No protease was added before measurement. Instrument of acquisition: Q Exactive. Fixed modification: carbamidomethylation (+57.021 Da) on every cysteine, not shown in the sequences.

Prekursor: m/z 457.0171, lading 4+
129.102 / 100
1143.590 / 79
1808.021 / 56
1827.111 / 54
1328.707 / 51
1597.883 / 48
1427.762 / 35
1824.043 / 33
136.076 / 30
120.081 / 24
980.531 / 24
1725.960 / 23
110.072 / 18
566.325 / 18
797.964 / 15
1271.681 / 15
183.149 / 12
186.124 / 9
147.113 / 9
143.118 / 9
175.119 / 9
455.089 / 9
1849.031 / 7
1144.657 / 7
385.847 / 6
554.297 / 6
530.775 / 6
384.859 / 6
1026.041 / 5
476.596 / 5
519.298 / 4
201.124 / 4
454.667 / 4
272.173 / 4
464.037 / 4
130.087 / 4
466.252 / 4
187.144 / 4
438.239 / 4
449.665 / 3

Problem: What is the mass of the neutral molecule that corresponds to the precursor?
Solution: Subtract 1.00728 from the m/z and multiply the result by 4: 1824.039 Da.

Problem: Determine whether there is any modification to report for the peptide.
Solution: No, none.

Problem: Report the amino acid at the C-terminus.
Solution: Arginine [R].

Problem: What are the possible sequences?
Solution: KVGIVGKYGTRYGASLR (confidence 99%)

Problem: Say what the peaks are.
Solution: 136.076 is imm. Y, 175.119 is y1, 186.124 is GK internal, 201.124 is SL internal, 476.596 is y13+++, 566.325 is y16+++, 980.531 is y9, 1143.590 is y10, 1271.681 is y11, 1328.707 is y12, 1427.762 is y13, 1597.883 is y15

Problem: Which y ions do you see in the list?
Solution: y1, y9, y10, y11, y12, y13, y15 and y16.

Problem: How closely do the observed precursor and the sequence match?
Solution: The mass error is +1.3 ppm, as the calculated m/z is 457.0165.

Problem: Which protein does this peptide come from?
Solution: Large ribosomal subunit protein eL43 (Rpl37a, P61514), residues 7 to 23.